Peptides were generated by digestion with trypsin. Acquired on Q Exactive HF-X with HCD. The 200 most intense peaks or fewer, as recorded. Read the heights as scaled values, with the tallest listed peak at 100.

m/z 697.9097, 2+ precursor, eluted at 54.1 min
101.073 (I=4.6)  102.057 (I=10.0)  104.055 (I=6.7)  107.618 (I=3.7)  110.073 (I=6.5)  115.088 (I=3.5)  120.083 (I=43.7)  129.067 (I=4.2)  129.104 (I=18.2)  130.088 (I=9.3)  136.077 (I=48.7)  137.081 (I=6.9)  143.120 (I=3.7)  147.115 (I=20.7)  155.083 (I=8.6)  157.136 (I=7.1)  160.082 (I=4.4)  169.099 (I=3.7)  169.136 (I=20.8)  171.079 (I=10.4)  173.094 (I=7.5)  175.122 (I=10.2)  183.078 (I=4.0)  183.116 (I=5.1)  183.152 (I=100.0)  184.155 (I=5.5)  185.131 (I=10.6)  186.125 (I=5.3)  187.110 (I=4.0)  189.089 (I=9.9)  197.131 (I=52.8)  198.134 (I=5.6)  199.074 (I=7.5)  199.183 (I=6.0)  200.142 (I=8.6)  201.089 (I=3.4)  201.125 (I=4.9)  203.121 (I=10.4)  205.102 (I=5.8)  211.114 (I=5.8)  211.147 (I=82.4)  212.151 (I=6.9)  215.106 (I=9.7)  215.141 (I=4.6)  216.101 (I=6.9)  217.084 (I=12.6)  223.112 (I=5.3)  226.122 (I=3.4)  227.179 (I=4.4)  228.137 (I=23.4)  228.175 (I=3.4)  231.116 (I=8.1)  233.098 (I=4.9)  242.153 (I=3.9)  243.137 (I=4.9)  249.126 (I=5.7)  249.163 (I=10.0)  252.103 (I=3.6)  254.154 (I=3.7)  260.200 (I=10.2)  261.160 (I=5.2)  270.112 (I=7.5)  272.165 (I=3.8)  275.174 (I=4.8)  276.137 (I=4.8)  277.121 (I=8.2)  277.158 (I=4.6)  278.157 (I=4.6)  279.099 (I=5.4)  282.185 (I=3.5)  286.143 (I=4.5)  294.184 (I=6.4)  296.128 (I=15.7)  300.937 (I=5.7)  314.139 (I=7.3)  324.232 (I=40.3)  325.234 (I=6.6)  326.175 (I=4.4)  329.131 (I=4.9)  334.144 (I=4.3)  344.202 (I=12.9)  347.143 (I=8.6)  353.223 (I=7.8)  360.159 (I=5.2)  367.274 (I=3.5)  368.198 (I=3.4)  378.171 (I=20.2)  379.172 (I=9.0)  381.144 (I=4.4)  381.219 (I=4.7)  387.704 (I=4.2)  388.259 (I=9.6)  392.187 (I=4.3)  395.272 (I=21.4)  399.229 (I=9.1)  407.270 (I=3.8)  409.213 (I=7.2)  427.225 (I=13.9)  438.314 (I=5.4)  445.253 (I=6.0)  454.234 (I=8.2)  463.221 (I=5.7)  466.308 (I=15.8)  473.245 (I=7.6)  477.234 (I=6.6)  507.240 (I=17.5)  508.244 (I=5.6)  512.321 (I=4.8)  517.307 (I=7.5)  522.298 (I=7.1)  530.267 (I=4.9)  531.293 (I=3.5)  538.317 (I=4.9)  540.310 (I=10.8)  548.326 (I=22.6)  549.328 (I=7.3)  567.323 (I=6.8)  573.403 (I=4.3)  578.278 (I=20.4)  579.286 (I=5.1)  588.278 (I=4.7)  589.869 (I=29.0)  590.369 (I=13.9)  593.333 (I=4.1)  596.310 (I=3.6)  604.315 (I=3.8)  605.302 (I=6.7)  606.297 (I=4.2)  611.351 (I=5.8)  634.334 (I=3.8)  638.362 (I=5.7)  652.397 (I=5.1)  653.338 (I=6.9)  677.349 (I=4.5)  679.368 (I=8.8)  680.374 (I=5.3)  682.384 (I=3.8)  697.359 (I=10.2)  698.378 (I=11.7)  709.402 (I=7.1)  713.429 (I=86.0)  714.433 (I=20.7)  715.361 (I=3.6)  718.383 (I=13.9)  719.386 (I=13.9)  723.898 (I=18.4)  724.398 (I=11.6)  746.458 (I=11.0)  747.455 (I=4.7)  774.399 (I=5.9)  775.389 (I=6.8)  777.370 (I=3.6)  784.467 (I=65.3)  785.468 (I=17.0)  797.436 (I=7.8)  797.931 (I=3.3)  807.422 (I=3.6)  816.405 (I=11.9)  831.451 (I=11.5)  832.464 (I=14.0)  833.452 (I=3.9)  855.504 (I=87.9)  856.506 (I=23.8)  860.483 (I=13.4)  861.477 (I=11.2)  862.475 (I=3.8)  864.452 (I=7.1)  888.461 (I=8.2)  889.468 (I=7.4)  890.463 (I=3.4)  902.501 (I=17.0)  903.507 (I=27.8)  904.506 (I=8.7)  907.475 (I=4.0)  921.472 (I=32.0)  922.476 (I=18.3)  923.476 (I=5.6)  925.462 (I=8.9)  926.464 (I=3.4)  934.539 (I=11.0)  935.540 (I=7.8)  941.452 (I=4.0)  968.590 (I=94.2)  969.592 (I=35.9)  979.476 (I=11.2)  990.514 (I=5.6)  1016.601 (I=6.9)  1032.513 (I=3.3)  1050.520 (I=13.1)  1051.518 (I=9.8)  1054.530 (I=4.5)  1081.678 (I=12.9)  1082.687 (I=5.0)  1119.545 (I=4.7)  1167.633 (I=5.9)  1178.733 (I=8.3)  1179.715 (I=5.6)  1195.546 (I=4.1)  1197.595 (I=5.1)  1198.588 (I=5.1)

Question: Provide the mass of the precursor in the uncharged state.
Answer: 1393.805 Da = 2 × (m/z − 1.00728).

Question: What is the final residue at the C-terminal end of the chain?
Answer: The residue is lysine (K).

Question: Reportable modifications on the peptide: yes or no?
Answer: Yes; deamidation on N1.

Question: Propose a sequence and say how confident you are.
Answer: N(deam)TPILAAPVEQLK
Conf.: secure

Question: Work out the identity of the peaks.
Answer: y1 147.115 | y2 260.200 | y3 388.259 | y4 517.307 | y6 713.429 | y7 784.467 | y8 855.504 | y9 968.590 | y10 1081.678 | y11 1178.733 | y11^2 589.869 | b2 217.084 | b3 314.139 | b4 427.225 | b5 540.310 | b6 611.351 | b7 682.384 | y1-18 129.104 | y1-17 130.088 | b2-18 199.074 | b3-18 296.128 | b4-18 409.213 | b5-18 522.298 | b6-18 593.333 | a2 189.089 | a3 286.143 | a4 399.229 | int PIL 324.232 | int PVE 326.175 | int LAAP 353.223 | int PILA 395.272 | int PVEQ 454.234 | int PILAA 466.308 | int PVEQL 567.323 | Q immonium 101.073 | E immonium 102.057 | int PIL 13C 325.234 | y11^2 13C 590.369 | y6 13C 714.433 | y7 13C 785.468 | y8 13C 856.506 | y9 13C 969.592 | y10 13C 1082.687

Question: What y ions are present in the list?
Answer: y1, y2, y3, y4, y6, y7, y8, y9, y10 and y11.